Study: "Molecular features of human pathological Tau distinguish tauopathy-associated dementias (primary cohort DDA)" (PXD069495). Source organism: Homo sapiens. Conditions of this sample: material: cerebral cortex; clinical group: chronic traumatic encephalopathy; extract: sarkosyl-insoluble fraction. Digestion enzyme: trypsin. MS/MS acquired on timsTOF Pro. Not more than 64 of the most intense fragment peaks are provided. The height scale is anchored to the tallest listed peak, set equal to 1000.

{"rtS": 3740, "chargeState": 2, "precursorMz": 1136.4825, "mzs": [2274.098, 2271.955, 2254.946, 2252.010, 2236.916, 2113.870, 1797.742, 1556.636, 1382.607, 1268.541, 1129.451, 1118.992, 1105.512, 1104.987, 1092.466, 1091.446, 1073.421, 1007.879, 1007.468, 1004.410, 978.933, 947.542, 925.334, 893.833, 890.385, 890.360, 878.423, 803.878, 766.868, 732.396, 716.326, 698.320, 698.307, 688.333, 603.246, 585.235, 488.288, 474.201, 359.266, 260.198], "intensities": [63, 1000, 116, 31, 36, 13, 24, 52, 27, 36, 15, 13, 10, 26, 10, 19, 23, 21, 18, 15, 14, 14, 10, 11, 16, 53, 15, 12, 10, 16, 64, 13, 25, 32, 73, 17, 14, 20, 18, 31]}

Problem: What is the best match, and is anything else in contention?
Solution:
- GTWEELC[Propionamide]NSC[Propionamide]EM[Oxidation]ENEVLK (confidence 0.99)

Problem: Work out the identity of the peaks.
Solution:
- y2, 260.20
- y3, 359.27
- b4, 474.20
- b5-H2O, 585.24
- b5, 603.25
- a6, 688.33
- b6-H2O, 698.32
- b6, 716.33
- y7, 878.42
- b7, 890.36
- b8, 1004.41
- y8, 1007.47
- b9-H2O, 1073.42
- b9, 1091.45
- y10, 1268.54
- y11, 1382.61
- y12, 1556.64
- y16, 2113.87
- prec, 2271.96

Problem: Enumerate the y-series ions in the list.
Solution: y2, y3, y7, y8, y10, y11, y12 and y16.

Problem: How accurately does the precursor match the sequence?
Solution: Expected m/z 1136.4820; deviation +0.5 ppm.